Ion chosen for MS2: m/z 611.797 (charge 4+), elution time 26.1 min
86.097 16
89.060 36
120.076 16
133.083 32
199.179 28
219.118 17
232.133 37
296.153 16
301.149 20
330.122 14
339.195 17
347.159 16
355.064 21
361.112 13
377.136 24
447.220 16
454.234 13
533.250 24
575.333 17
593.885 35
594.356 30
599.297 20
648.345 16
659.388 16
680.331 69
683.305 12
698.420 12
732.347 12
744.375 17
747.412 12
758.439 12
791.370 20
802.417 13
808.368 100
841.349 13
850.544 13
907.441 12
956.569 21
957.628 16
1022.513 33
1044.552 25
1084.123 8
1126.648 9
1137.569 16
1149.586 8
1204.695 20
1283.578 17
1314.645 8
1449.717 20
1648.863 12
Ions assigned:
232.133: y2 +GR
347.159: y3 +D
533.250: y4 +W
680.331: y5 +F
808.368: y6 +Q
907.441: y7 +V
454.234: y7^2
1283.578: y10 +FND
1022.513: y17^2
698.420: b7
791.370: y6-NH3
683.305: y11-NH3^2
1044.552: b10-H2O
199.179: a2
301.149: NSV internal
86.097: imm L/I
ID: LLSSPTVYNSVFNDVQFWDGR
Posterior probability: 90%
Modifications: none | Molecular formula: C112H162N28O34 | Calculated monoisotopic mass: 2443.1808 Da | Matched intensity: 44% | Bond coverage: 9 of 20 | Observed mass: 2443.159 Da | Specificity: one end was not made by the enzyme | Order not shown by the fragments: L1-S4, P5-V7, Y8-V11, F12-D14, G20-R21

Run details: Conditions of this sample: organism: Helicobacter pylori. Proteolysis: trypsin.